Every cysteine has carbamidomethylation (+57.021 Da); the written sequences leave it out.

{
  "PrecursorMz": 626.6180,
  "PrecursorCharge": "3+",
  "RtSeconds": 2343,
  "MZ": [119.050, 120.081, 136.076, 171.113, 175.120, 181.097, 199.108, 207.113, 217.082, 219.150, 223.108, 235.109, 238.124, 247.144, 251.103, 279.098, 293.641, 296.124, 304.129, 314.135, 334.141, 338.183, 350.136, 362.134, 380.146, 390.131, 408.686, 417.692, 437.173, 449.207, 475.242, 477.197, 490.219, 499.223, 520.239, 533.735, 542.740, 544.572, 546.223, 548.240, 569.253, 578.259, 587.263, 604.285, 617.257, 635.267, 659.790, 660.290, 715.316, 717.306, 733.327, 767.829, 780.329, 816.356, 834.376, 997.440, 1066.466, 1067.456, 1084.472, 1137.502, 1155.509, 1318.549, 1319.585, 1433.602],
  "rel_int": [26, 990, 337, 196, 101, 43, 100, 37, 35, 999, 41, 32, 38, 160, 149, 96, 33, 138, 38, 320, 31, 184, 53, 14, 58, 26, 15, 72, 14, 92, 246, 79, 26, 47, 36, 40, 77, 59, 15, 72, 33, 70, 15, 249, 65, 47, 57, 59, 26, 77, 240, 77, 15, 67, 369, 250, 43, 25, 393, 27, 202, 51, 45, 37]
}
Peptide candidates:
1. FVPTDYASYTQ[+0.9840]EHYR | 99%
Modified residues: deamidation on Q11
Molecular formula: C86H116N20O28
Precursor mass error: +2.9 ppm
Backbone bonds with an ion: 13 of 14
Order taken from the database: F1-V2
Fragment ions:
immonium F: 120.081
immonium Y: 136.076
int(PT-28): 171.113
y1: 175.120
int(PT-18): 181.097
int(PT): 199.108
int(YA-28): 207.113
int(TD): 217.082
a2: 219.150
int(SY-28): 223.108
int(YA): 235.109
y3^2: 238.124
b2: 247.144
int(SY): 251.103
int(DY): 279.098
y4-18^2: 293.641
int(PTD-18): 296.124
int(PTD): 314.135
y2: 338.183
int(DYA): 350.136
int(TDY-18): 362.134
int(TDY): 380.146
y6-18^2: 408.686
y6^2: 417.692
y3: 475.242
int(PTDY): 477.197
y7-18^2: 490.219
y7^2: 499.223
y8-18^2: 533.735
y8^2: 542.740
y13^3: 544.572
int(PTDYA): 548.240
y9-18^2: 569.253
y9^2: 578.259
y4-17: 587.263
y4: 604.285
int(PTDYAS): 635.267
y10^2: 659.790
y10^2 M+1: 660.290
y5-18: 715.316
y11^2: 717.306
y5: 733.327
y12^2: 767.829
y13^2: 816.356
y6: 834.376
y7: 997.440
y8-18: 1066.466
y8: 1084.472
y9-18: 1137.502
y9: 1155.509
y11: 1433.602

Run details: Sample: Homo sapiens. The digestion used trypsin. Acquired with HCD fragmentation.